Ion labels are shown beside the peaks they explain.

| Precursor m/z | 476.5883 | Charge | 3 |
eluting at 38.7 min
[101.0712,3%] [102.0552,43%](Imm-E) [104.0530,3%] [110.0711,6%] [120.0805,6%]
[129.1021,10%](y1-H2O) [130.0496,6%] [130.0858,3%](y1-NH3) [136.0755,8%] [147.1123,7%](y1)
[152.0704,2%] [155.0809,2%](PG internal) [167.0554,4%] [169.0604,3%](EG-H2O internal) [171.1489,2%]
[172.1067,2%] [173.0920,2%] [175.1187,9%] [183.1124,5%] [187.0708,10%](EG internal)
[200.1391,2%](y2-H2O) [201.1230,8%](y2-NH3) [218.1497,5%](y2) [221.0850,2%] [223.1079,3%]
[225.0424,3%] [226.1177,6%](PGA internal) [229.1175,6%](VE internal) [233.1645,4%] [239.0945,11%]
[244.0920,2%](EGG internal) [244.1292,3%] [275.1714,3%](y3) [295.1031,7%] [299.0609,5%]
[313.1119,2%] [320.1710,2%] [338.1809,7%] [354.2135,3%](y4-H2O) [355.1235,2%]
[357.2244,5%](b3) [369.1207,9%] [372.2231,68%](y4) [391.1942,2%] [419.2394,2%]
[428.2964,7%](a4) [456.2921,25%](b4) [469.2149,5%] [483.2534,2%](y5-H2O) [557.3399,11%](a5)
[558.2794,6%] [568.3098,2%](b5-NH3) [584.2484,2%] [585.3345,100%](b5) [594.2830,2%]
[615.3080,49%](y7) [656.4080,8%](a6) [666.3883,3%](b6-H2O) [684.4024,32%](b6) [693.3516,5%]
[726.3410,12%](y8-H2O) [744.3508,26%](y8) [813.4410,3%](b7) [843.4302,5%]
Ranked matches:
1. RISVEVEGGEPGAK: 99%
Monoisotopic mass: 1426.7416 Da; Mass error: +1.0 ppm; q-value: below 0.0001; Source protein: rRNA 2'-O-methyltransferase fibrillarin (AXG93_3256s1430, A0A176VMA2); Location: 107-120; Observed mass: 1426.743 Da

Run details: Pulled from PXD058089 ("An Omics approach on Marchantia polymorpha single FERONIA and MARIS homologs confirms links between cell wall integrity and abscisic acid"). Biological source: Marchantia polymorpha. Experimental condition: run type: fraction series; material: thallus with rhizoids; pooled conditions: Tak-1, Tak-2, Mpfer-1, Mpmri-1; extract: strong cation exchange fractionation; fraction: SCX fraction 8. Proteins were subjected to digestion with trypsin. Measured on Q Exactive Plus (HCD).